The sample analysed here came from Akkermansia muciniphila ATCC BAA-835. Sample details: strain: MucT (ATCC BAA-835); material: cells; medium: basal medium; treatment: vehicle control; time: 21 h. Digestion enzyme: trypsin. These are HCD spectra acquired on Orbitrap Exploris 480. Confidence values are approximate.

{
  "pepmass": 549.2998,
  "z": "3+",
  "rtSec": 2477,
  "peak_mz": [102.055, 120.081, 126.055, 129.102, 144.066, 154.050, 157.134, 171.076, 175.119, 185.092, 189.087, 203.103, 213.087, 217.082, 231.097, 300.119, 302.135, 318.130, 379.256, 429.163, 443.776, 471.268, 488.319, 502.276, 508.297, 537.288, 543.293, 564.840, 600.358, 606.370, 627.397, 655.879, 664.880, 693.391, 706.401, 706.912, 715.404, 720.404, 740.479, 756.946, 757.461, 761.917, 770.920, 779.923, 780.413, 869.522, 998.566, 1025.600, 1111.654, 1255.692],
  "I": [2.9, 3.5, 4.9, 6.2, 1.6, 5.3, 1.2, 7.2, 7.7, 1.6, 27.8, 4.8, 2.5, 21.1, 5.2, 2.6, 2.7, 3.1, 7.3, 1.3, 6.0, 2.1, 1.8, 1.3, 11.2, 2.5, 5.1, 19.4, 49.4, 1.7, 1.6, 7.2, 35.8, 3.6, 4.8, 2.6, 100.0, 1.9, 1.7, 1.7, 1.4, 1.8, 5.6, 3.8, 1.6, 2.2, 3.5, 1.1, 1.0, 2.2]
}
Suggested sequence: SETEALEELRSILR
Reliability: very high, 99%
Modifications: none
Molecular formula: C69H120N20O26
Precursor mass error: +5.6 ppm
Matched intensity: 86%
Backbone bonds with an ion: 10 of 13
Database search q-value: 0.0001
Protein: Glycine dehydrogenase (decarboxylating) (gcvP, B2UNH4)
Stretches of unproven order: L9-R10, S11-L13
Labelled peaks: y12^2 = 715.404, y10^2 = 600.358, y11^2 = 664.880, a2 = 189.087, b2 = 217.082, y9^2 = 564.840, y8^2 = 508.297, y1 = 175.119, y6^2 = 379.256, y11-H2O^2 = 655.879, y7^2 = 443.776, y13-H2O^2 = 770.920, int(ET) = 231.097, prec-H2O^3 = 543.293, y12-H2O^2 = 706.401, int(ET-CO) = 203.103, y13^2 = 779.923, y8-NH3 = 998.566, b3 = 318.130, imm E = 102.055, int(TEA) = 302.135, b3-H2O = 300.119, int(ET-H2O) = 213.087, y7-NH3 = 869.522, y4 = 488.319, y6-NH3 = 740.479, y5-NH3 = 627.397, b4-H2O = 429.163, y9-NH3 = 1111.654